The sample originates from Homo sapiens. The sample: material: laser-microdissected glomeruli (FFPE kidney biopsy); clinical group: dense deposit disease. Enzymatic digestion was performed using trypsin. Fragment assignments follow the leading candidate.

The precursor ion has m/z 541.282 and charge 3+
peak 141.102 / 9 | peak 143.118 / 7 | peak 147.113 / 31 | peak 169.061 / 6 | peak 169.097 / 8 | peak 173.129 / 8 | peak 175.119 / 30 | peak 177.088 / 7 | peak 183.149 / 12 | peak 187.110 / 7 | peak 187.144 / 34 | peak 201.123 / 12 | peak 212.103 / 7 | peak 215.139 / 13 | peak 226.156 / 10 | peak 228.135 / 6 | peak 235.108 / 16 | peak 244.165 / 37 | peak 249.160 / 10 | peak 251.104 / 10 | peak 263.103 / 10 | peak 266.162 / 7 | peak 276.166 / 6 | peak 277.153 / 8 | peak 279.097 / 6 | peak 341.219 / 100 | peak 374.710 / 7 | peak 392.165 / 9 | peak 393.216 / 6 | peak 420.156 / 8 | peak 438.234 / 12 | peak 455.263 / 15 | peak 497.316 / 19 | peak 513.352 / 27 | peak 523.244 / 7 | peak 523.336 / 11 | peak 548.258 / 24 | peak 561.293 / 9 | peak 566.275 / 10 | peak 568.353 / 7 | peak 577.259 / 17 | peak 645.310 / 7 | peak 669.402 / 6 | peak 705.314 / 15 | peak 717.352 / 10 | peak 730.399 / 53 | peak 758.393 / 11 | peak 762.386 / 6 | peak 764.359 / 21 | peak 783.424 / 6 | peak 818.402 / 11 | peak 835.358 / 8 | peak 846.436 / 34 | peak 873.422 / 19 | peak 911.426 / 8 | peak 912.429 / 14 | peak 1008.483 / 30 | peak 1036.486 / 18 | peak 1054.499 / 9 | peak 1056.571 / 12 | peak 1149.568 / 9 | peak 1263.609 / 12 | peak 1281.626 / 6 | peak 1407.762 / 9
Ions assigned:
147.113  y_1
169.061  b_2-H2O
212.103  NP internal
226.156  y_2-H2O
228.135  y_4^2
244.165  y_2
249.160  YL-CO internal
251.104  DY-CO internal
266.162  HK internal
276.166  y_5-NH3^2
277.153  YL internal
279.097  DY internal
341.219  y_3
438.234  y_4-NH3
455.263  y_4
548.258  b_5-H2O
566.275  b_5
568.353  y_5
645.310  b_6-H2O
758.393  b_7-H2O
846.436  y_7
873.422  b_8-H2O
1036.486  b_9-H2O
1054.499  b_9
1056.571  y_9
1149.568  b_10-H2O
1263.609  b_11-H2O
1281.626  b_11
Suggested sequence: EGNHKPIDYLNPPK
Posterior probability: 99%
Molecular formula: C73H112N20O22
Share of listed intensity explained: 48%
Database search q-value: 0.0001
Protein: Arginase-1 (ARG1, P05089)
Residues: 309-322
Stretches of unproven order: E1-K5, P6-I7, D8-Y9